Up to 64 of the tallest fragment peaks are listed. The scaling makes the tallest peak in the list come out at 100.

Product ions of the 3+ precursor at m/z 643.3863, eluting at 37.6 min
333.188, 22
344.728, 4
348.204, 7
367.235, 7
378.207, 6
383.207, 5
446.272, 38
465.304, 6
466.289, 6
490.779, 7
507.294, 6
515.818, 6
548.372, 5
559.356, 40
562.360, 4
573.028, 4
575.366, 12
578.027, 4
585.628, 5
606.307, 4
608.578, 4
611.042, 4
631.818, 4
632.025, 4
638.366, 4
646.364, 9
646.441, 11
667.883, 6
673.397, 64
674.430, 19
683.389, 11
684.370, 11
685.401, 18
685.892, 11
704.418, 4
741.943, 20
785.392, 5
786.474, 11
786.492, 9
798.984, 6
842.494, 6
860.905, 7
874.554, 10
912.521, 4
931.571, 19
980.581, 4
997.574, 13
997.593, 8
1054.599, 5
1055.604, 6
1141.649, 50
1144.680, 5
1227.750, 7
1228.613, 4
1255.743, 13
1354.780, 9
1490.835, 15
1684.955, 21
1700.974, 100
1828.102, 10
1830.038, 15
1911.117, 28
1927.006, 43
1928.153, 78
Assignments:
m/z 333.19: y3 +GTR
m/z 446.27: y4 +L
m/z 559.36: y5 +L
m/z 673.40: y6 +N
m/z 786.49: y7 +L
m/z 997.57: y9 +PN
m/z 1054.60: y10 +G
m/z 1490.84: y14
m/z 1700.97: y16 +PI
m/z 575.37: b5
m/z 674.43: b6 +V
m/z 874.55: b8 +LS
m/z 931.57: b9 +G
m/z 466.29: b9^2
m/z 1255.74: b12 +PNL
m/z 685.40: b13^2 +N
m/z 741.94: b14^2 +L
m/z 490.78: y9-17^2
m/z 646.44: a6
m/z 1227.75: a12
m/z 1928.15: precursor
m/z 348.20: internal-PIH
m/z 1055.60: y10 iso1
Leading candidate: VKPIHVLSGPNLNLLGTR
Est. probability: 0.99
PTMs: none; Chemical formula: C87H150N26O23; Error: +0.2 ppm; Intensity explained: 59%; Backbone bonds with an ion: 11 of 17; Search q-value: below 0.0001; Order not shown by the fragments: V1-K2, P3-I4, L7-S8, P10-N11, G16-R18

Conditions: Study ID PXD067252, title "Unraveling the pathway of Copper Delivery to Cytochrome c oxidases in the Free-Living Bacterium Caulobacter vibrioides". This sample is of Caulobacter vibrioides NA1000 origin. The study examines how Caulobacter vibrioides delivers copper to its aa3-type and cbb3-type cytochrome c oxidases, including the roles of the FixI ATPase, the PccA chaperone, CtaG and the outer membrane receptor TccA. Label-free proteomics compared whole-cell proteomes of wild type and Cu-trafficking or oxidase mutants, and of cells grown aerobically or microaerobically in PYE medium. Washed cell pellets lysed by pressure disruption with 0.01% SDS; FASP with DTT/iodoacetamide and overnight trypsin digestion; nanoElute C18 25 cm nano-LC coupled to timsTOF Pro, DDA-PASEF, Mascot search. Experimental condition: strain: NA1000; material: whole cells. The protease here was trypsin. Run on timsTOF Pro.